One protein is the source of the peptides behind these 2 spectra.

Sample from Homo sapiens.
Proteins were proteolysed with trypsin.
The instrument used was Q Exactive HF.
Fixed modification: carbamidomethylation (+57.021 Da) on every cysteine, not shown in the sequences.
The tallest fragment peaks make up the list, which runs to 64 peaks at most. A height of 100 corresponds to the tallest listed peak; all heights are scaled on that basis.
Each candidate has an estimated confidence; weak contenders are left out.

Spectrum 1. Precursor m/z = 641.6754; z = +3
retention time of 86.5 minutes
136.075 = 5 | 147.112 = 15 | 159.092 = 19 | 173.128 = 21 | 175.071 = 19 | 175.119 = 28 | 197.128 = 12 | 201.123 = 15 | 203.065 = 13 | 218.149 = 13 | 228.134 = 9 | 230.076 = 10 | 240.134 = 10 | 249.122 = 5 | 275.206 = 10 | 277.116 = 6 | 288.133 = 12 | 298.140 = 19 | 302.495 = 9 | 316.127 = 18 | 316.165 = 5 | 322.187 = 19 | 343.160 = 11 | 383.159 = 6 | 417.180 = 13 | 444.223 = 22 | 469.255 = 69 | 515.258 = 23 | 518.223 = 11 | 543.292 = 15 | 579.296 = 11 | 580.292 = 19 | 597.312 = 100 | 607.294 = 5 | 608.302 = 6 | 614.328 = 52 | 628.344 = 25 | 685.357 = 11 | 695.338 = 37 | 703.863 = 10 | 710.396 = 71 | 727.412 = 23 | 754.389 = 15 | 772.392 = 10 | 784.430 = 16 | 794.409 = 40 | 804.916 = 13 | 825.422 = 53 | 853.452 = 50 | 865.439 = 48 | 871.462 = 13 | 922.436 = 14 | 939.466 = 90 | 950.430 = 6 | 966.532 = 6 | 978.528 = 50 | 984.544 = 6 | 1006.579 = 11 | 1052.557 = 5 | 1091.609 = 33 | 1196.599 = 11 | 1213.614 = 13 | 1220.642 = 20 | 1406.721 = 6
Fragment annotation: y1 175.119, y2 322.187, y3 469.255, y4 597.312, y5 710.396, y6 825.422, y7 939.466, y8 1052.557, y10 1196.599, b2 197.128, b5 543.292, b6 614.328, b7 727.412, b8 784.430, b9 871.462, b10 984.544, b12 1213.614, y4-NH3 580.292, y7-NH3 922.436, b9-H2O 853.452, b10-H2O 966.532, int SL-CO 173.128, int SL 201.123, int LN 228.134, int ND 230.076, int PAF 316.165, int LND 343.160, int PAFQ 444.223, int PAFQA 515.258, int PAFQAL 628.344
Best match: VPAFQALGSLNDLQFFR, probability 99%

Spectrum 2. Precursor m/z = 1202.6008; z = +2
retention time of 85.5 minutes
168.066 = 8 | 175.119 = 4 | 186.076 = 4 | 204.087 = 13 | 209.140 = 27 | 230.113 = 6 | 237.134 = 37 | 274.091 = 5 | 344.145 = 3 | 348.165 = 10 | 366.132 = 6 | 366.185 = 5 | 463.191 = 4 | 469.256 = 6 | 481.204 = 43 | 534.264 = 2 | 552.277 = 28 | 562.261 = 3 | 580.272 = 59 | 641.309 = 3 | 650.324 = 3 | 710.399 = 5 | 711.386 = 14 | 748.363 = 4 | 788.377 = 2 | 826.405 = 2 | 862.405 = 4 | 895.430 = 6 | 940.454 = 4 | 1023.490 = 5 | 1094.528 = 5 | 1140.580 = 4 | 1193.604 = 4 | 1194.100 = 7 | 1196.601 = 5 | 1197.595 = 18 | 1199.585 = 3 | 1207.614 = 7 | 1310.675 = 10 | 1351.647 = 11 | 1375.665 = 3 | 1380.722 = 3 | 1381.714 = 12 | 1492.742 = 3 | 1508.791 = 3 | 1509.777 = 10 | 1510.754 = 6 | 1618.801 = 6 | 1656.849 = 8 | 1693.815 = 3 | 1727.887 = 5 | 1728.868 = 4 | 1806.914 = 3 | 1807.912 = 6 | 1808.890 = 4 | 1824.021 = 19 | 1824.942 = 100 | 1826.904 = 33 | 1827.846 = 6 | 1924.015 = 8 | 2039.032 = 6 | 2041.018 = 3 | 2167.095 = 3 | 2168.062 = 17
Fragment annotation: y1 175.119, y3 469.256, y5 711.386, y6 826.405, y7 940.454, y9 1140.580, y10 1197.595, y11 1310.675, y12 1381.714, y13 1509.777, y14 1656.849, y15 1727.887, y16 1824.942, y17 1924.015, y18 2039.032, y19 2168.062, b2 237.134, b4 481.204, b5 580.272, b7 748.363, b8 895.430, b9 1023.490, b10 1094.528, b11 1207.614, b13 1351.647, b16 1693.815, b17 1806.914, y13-NH3 1492.742, y16-NH3 1807.912, b3-H2O 348.165, b4-H2O 463.191, b5-H2O 562.261, a2 209.140, a5 552.277, p-H2O++ 1193.604, p-NH3++ 1194.100, int VED 344.145
Best match: HVEDVPAFQALGSLNDLQ(deam)FFR, probability 98%

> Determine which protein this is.
Zinc-alpha-2-glycoprotein (AZGP1, P25311).

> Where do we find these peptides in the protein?
HVEDVPAFQALGSLNDLQFFR (40-60), VPAFQALGSLNDLQFFR (44-60).

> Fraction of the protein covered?
The coverage comes to 21 of 298 residues, or 7%.